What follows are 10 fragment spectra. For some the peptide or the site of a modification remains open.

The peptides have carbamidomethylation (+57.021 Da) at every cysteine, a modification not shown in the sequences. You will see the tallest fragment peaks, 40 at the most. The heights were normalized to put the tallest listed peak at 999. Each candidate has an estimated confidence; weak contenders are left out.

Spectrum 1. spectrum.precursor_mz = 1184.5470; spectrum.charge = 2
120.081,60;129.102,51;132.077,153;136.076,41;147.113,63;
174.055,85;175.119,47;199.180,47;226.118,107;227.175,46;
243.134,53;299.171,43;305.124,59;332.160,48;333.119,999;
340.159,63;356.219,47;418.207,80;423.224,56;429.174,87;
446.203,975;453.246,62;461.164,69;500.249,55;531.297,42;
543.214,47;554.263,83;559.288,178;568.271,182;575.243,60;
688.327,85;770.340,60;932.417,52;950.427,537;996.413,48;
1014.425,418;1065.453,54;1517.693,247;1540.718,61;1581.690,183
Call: NW(diox)LIEVPQNLDPM(ox)TDMFEK
Assignment confidence: strong, 85%
Mass error: +1.3 ppm
Bond coverage: 10 of 18
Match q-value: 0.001
Explained peaks: y1 = 147.113; y3 = 423.224; y4 = 554.263; y6 = 770.340; y8 = 1014.425; y13 = 1581.690; b2 = 333.119; b3 = 446.203; b4 = 559.288; b5 = 688.327; y1-H2O = 129.102; y8-CH4SO = 950.427; y8-H2O = 996.413; y9-CH4SO = 1065.453; y13-CH4SO = 1517.693; b3-NH3 = 429.174; a2 = 305.124; a3 = 418.207; int(LI-CO) = 199.180; int(PQ) = 226.118; int(LI) = 227.175; int(IE) = 243.134; int(W(diox)L) = 332.160; int(PQN) = 340.159; int(LIE) = 356.219; int(PQNL) = 453.246; int(PQNLD) = 568.271; immonium F = 120.081

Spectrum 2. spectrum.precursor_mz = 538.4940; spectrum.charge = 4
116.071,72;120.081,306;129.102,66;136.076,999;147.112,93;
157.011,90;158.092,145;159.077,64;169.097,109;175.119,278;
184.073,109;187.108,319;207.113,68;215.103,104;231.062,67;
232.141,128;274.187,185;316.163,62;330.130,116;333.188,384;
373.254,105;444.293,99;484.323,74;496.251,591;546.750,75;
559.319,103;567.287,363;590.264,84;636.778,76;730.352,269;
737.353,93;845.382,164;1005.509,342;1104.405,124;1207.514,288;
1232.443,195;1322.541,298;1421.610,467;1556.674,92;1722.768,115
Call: VDDVDADALAALVDYAYTGR plus a calcium ion in place of two protons (+37.947 Da), site not determined
Assignment confidence: strong, 90%
Explained peaks: y1 = 175.119; y2 = 232.141; y3 = 333.188; y4 = 496.251; y5 = 567.287; y6 = 730.352; y7 = 845.382; y16 = 1722.768; b2 = 215.103; b3 = 330.130; b12 = 1207.514; b14 = 1421.610; y1-NH3 = 158.092; y3-NH3 = 316.163; a2 = 187.108; int(TG) = 159.077; int(DD) = 231.062; immonium Y = 136.076

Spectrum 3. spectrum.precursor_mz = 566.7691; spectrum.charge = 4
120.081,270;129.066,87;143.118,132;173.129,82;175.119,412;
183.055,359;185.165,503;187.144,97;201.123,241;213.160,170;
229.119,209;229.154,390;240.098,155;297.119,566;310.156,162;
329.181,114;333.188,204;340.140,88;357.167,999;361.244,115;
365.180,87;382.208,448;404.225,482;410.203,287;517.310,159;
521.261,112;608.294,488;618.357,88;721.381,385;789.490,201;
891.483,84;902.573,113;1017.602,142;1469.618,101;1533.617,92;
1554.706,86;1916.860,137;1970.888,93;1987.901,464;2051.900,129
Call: IVAGFDNESM(ox)LTSGGLTIAGTR + a calcium ion in place of two protons (+37.947 Da) (site open)
Assignment confidence: weak, 40%
Explained peaks: y1 = 175.119; y3 = 333.188; y4 = 404.225; y5 = 517.310; y6 = 618.357; y20 = 2051.900; b2 = 213.160; b15 = 1533.617; y19-CH4SO = 1916.860; y20-CH4SO = 1987.901; b15-CH4SO = 1469.618; b20-H2O = 1970.888; a2 = 185.165; int(GGLT) = 329.181; immonium F = 120.081

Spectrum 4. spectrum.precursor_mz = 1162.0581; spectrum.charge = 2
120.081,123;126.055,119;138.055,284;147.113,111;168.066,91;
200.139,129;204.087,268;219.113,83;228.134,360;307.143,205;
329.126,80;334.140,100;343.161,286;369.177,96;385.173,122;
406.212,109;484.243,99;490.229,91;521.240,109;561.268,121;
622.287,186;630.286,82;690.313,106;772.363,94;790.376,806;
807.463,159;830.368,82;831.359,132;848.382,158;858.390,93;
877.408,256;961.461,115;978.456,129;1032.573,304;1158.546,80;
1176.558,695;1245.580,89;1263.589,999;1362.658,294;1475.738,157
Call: NLDFAESALVSPTTSPATDVCK
Assignment confidence: moderate, 75%
Explained peaks: y1 = 147.113; y2 = 307.143; y3 = 406.212; y4 = 521.240; y5 = 622.287; y7 = 790.376; y8 = 877.408; y9 = 978.456; y11 = 1176.558; y12 = 1263.589; y13 = 1362.658; y14 = 1475.738; b2 = 228.134; b3 = 343.161; b4 = 490.229; b5 = 561.268; b6 = 690.313; b8 = 848.382; b9 = 961.461; y7-H2O = 772.363; y11-H2O = 1158.546; y12-H2O = 1245.580; b8-H2O = 830.368; b8-NH3 = 831.359; a2 = 200.139; int(FA) = 219.113; int(DFA) = 334.140; int(PATD) = 385.173; int(PTTSP) = 484.243; immonium F = 120.081

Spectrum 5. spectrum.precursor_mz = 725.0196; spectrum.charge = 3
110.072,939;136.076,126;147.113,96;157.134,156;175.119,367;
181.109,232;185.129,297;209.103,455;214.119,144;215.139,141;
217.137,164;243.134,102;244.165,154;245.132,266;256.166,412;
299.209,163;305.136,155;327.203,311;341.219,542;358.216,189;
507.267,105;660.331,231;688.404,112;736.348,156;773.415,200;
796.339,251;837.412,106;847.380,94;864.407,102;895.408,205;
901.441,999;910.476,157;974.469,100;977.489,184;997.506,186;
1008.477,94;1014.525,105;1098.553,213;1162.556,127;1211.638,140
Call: HANIACEVLTSHLSM(ox)LSDR at M+3
Assignment confidence: strong, 90%
Bond coverage: 8 of 18
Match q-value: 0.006
Explained peaks: y1 = 175.119; y7 = 837.412; y8 = 974.469; y10 = 1162.556; b2 = 209.103; b5 = 507.267; b7 = 796.339; b8 = 895.408; y6-CH4SO = 660.331; y7-CH4SO = 773.415; y8-CH4SO = 910.476; y9-CH4SO = 997.506; y10-CH4SO = 1098.553; y11-CH4SO = 1211.638; b3-H2O = 305.136; b5-H2O^2 = 245.132; a2 = 181.109; immonium H = 110.072

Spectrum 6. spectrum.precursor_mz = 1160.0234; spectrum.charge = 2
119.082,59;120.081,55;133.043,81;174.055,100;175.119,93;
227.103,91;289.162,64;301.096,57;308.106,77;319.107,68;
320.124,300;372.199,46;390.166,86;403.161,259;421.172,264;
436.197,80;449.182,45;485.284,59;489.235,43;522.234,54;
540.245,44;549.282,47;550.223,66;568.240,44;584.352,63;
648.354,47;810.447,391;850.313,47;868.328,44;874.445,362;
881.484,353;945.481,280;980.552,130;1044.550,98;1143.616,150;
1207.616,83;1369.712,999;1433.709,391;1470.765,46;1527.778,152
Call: TW(diox)TFCGTPEYVAPEVIM(ox)NR
Assignment confidence: strong, 90%
Mass error: -1.1 ppm
Bond coverage: 13 of 18
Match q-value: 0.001
Explained peaks: y1 = 175.119; y2 = 289.162; y3 = 436.197; y4 = 549.282; y5 = 648.354; y7 = 874.445; y8 = 945.481; y9 = 1044.550; y10 = 1207.616; y12 = 1433.709; b2 = 320.124; b3 = 421.172; b4 = 568.240; y3-CH4SO = 372.199; y4-CH4SO = 485.284; y5-CH4SO = 584.352; y7-CH4SO = 810.447; y8-CH4SO = 881.484; y9-CH4SO = 980.552; y10-CH4SO = 1143.616; y12-CH4SO = 1369.712; y13-CH4SO = 1470.765; y14-CH4SO = 1527.778; b3-H2O = 403.161; b7-H2O = 868.328; a4 = 540.245; int(PE) = 227.103; int(CGT-H2O) = 301.096; int(FC) = 308.106; int(CGT) = 319.107; int(PEY) = 390.166; int(PEYV) = 489.235; immonium F = 120.081; immonium C(cam) = 133.043

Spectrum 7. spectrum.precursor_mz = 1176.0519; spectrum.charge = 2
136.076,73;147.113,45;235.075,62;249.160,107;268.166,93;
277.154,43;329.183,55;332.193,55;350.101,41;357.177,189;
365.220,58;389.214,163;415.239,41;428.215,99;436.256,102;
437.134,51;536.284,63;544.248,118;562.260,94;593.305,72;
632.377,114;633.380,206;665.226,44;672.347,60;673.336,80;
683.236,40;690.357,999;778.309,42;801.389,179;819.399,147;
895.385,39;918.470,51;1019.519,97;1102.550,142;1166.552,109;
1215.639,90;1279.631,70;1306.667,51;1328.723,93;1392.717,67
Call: YISM(diox)SDMVLIM(ox)TVEPGFGGQK
Assignment confidence: weak, 45%
Lower-ranked matches: YISMSDM(diox)VLIM(ox)TVEPGFGGQK, weak, 45%
Localization is not certain.
Explained peaks (top candidate): y1 = 147.113; y3 = 332.193; y4 = 389.214; y5 = 536.284; y6 = 593.305; y7 = 690.357; y8 = 819.399; y9 = 918.470; y10 = 1019.519; y11 = 1166.552; y12 = 1279.631; y13 = 1392.717; b2 = 277.154; y7-NH3 = 673.336; y8-H2O = 801.389; y11-CH4SO = 1102.550; y12-CH4SO = 1215.639; y13-CH4SO = 1328.723; a2 = 249.160; int(PGFGGQ) = 544.248; immonium Y = 136.076

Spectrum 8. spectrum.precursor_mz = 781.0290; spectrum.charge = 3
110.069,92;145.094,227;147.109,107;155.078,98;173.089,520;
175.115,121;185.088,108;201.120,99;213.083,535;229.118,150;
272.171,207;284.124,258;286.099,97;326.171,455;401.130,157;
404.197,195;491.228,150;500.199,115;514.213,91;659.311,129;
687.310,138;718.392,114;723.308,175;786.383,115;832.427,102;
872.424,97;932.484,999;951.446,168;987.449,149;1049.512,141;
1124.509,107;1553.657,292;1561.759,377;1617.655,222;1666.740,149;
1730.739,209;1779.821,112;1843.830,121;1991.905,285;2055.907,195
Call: TAIPDIIGDQEHDNVANEM(ox)SR
Assignment confidence: strong, 85%
Mass error: -0.0 ppm
Bond coverage: 6 of 20
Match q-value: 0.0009
Termini: one end was not made by the enzyme
Explained peaks: y6 = 723.308; y14 = 1617.655; y15 = 1730.739; y16 = 1843.830; y18 = 2055.907; b2 = 173.089; y6-CH4SO = 659.311; y8-CH4SO = 872.424; y9-CH4SO = 987.449; y10-CH4SO = 1124.509; y14-CH4SO = 1553.657; y15-CH4SO = 1666.740; y16-CH4SO = 1779.821; y18-CH4SO = 1991.905; immonium H = 110.069

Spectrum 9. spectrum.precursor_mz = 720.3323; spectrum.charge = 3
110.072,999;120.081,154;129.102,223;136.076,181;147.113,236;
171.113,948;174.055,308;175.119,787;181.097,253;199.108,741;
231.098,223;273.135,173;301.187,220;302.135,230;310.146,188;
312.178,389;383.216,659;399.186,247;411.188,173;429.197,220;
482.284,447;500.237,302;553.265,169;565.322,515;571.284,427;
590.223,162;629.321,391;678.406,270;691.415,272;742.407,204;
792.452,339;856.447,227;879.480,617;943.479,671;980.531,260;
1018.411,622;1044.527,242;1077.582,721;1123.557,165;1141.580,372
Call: TPTEAAW(diox)NDPTSNLM(ox)VAHR
Assignment confidence: moderate, 80%
Explained peaks: y1 = 175.119; y2 = 312.178; y3 = 383.216; y4 = 482.284; y5 = 629.321; y6 = 742.407; y7 = 856.447; y8 = 943.479; y9 = 1044.527; y10 = 1141.580; b2 = 199.108; b4 = 429.197; b5 = 500.237; b9 = 1018.411; y5-CH4SO = 565.322; y6-CH4SO = 678.406; y7-CH4SO = 792.452; y8-CH4SO = 879.480; y9-CH4SO = 980.531; y10-CH4SO = 1077.582; b2-H2O = 181.097; b4-H2O = 411.188; b6-H2O = 553.265; a2 = 171.113; int(TE) = 231.098; int(TEA) = 302.135; int(PTEA) = 399.186; immonium H = 110.072

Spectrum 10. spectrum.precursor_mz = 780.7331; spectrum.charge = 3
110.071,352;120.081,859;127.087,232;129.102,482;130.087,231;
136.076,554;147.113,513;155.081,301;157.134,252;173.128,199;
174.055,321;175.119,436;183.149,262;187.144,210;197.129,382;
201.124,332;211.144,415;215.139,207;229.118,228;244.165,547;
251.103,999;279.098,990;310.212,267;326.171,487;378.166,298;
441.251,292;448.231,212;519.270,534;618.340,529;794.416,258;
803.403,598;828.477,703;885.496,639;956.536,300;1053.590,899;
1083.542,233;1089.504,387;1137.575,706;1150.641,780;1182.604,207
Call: GPTDILQALAATVGNDPTAAH(ox)YK
Assignment confidence: very weak, 20%
Lower-ranked matches: GPTDILQALAATVGNDP(ox)TAAHYK, very weak, 10%
Localization is not certain.
Explained peaks (top candidate): y1 = 147.113; y7 = 803.403; y10 = 1089.504; b2 = 155.081; y1-H2O = 129.102; y1-NH3 = 130.087; a2 = 127.087; immonium H = 110.071; immonium Y = 136.076

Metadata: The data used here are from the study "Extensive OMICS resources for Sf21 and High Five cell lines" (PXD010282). The study covers Spodoptera frugiperda and Trichoplusia ni. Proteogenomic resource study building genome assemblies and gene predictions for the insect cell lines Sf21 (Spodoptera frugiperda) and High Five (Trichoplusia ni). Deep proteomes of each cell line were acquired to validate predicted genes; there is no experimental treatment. The proteins had been digested by trypsin. Fragments with a clear isotope pattern were recalculated as singly charged ions.